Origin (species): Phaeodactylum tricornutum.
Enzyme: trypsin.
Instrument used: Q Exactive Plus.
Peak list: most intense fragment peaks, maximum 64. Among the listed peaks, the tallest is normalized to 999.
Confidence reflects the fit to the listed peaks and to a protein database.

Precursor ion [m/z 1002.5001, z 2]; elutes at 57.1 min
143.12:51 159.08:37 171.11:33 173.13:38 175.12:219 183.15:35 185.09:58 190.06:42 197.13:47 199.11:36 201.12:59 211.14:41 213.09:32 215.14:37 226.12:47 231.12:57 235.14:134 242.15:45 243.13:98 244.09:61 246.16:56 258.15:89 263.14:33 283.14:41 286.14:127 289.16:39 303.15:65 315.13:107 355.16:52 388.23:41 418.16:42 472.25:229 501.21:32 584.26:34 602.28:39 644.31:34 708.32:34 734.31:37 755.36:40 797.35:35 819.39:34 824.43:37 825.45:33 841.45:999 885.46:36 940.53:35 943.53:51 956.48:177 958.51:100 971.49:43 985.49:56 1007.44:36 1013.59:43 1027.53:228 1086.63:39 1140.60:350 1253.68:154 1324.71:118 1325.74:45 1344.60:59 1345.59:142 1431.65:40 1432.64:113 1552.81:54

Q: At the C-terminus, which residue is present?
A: R (arginine).

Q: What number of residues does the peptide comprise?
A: Number of residues: 18.

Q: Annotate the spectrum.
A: 175.12 -> y1, 289.16 -> y2, 388.23 -> y3, 841.45 -> y7, 956.48 -> y8, 1027.53 -> y9, 1140.60 -> y10, 1253.68 -> y11, 1324.71 -> y12, 263.14 -> b2, 824.43 -> y7-17, 734.31 -> b7-17, 235.14 -> a2, 183.15 -> internal PL-28, 185.09 -> internal DP-28, 211.14 -> internal PL, 213.09 -> internal DP, 244.09 -> internal NE, 315.13 -> internal NEA, 418.16 -> internal SSNE

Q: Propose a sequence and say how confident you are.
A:
1) VYSSNEAILADPLNEVNR | high

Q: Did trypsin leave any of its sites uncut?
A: None.

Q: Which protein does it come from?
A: Uncharacterized protein (PHATRDRAFT_46979, B7G215), residues 337 to 354.

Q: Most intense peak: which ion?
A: m/z 841.45 is assigned as y7, that is, the last 7 residues (PLNEVNR), charge 1+.

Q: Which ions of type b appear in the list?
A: b2.